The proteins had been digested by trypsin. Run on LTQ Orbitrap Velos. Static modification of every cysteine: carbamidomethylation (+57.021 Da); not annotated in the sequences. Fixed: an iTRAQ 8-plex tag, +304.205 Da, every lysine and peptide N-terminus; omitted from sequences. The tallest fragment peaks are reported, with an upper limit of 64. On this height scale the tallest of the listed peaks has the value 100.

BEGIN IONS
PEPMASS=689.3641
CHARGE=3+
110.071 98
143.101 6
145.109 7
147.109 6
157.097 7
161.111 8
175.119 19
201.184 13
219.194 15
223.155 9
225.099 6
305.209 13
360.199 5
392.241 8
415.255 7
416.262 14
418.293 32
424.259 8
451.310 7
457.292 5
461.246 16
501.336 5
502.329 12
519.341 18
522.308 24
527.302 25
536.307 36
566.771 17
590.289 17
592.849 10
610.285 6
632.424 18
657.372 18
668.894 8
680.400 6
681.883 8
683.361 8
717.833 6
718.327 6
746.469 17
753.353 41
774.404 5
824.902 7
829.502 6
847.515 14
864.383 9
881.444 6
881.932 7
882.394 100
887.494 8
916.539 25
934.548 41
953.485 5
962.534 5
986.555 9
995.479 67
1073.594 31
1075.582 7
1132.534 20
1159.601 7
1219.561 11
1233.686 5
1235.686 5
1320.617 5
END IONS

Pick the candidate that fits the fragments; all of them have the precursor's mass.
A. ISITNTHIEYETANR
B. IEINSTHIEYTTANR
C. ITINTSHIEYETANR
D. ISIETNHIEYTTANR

Chosen: C (ITINTSHIEYETANR).

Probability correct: 0.99
Identified fragments: imm. H = 110.071, y1 = 175.119, int(SH) = 225.099, whole tag = 305.209, y3 = 360.199, b1 = 418.293, y4 = 461.246, b2-H2O = 501.336, b2 = 519.341, b7-H2O^2+ = 527.302, b7^2+ = 536.307, y9^2+ = 566.771, y5 = 590.289, b8^2+ = 592.849, y10^2+ = 610.285, b3 = 632.424, b9^2+ = 657.372, precursor-H2O^3+ = 683.361, y12^2+ = 717.833, b4 = 746.469, y6 = 753.353, y14^2+ = 824.902, b5-H2O = 829.502, b5 = 847.515, y7-H2O = 864.383, y7 = 882.394, b6-H2O = 916.539, b6 = 934.548, y8 = 995.479, y9 = 1132.534, y10 = 1219.561, y11 = 1320.617